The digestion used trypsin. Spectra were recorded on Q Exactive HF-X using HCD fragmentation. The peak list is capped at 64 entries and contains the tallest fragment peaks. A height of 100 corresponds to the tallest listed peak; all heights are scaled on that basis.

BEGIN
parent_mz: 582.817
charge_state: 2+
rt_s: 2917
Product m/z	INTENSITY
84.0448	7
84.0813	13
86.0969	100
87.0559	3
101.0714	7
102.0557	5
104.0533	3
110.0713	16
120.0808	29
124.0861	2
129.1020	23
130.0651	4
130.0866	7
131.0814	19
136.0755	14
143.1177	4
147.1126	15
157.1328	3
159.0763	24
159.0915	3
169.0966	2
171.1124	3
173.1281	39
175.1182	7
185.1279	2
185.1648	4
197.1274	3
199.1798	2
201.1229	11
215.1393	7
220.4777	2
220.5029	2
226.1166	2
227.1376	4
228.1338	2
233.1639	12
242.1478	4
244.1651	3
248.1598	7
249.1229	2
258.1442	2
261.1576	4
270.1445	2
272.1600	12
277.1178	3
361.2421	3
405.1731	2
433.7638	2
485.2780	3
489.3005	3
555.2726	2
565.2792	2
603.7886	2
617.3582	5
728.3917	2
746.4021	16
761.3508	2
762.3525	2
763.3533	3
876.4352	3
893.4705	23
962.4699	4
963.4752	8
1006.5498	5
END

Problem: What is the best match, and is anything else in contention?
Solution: {"SALFEQQLTK": "99%"}

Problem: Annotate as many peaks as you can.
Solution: imm(L/I) 86.0969, imm(F) 120.0808, b(2) 159.0763, y(1)-H2O 129.1020, y(7) 893.4705, a(2) 131.0814, y(6) 746.4021, y(1) 147.1126, imm(K-NH3) 84.0813, b(3) 272.1600, int LF-CO 233.1639, imm(Q) 101.0714, imm(E-H2O) 84.0448, int LT 215.1393, y(2) 248.1598, y(1)-NH3 130.0866, imm(E) 102.0557, y(5) 617.3582, y(8) 1006.5498, int LF 261.1576, int QL 242.1478, int LT-H2O 197.1274, int AL-CO 157.1328, y(3) 361.2421, y(7)-NH3 876.4352, int FE 277.1178, y(4) 489.3005, a(3) 244.1651, y(6)-H2O 728.3917, int AL 185.1279, int FEQ 405.1731, int FE-CO 249.1229

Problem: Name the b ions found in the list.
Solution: b2 and b3.